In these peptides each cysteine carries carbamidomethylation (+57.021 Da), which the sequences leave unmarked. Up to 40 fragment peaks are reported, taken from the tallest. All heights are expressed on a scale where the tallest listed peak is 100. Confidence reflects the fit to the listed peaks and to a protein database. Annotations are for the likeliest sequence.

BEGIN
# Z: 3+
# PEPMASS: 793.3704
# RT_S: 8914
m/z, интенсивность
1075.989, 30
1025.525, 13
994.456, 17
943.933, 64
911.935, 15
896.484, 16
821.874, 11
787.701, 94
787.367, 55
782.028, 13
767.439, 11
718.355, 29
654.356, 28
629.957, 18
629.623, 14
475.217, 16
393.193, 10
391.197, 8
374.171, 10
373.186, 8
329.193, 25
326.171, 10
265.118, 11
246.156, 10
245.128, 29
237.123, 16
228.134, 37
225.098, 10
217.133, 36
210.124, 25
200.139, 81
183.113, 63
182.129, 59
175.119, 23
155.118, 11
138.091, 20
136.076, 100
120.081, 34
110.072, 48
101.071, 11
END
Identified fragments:
136.076 → immonium Y
787.701 → parent-NH3+++
200.139 → a2+
943.933 → y16++
787.367 → parent-H2O+++
110.072 → immonium H
228.134 → b2+
217.133 → int PF-CO
120.081 → immonium F
1075.989 → y18++
245.128 → int PF
718.355 → y6+
654.356 → y6-CH4SO+
329.193 → y3-CH4SO+
210.124 → b2-H2O+
175.119 → y1+
994.456 → y17++
237.123 → int YT-CO
475.217 → b4-NH3+
896.484 → y8-CH4SO+
911.935 → y16-CH4SO++
1025.525 → y9-CH4SO+
767.439 → y7-CH4SO+
101.071 → a1+
821.874 → y14++
265.118 → int YT
326.171 → int PLD
246.156 → y2+
393.193 → y3+
225.098 → int SH
374.171 → b3-NH3+
391.197 → b3+
373.186 → b3-H2O+
Call: QVYTPFVDDSHEELPLDM(ox)AR 90%
Formula: C104H156N26O36S
Monoisotopic mass: 2377.0896 Da
Bond coverage: 8 of 19
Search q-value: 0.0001
Source protein: Uncharacterized protein (Bma-clik-1, A0A7I4NMH9)
Precursor neutral mass: 2377.089 Da
Order taken from the database: Q1-V2, P5-F6, V7-L14, P15-D17

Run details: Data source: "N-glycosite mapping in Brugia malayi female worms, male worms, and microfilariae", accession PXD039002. The sample analysed here came from Brugia malayi. Experimental condition: material: whole worms; time: adult male; treatment: PNGase F deglycosylation in 18O water; extract: total tryptic peptides (no enrichment). Proteolytic enzyme: trypsin. MS/MS acquired on Q Exactive.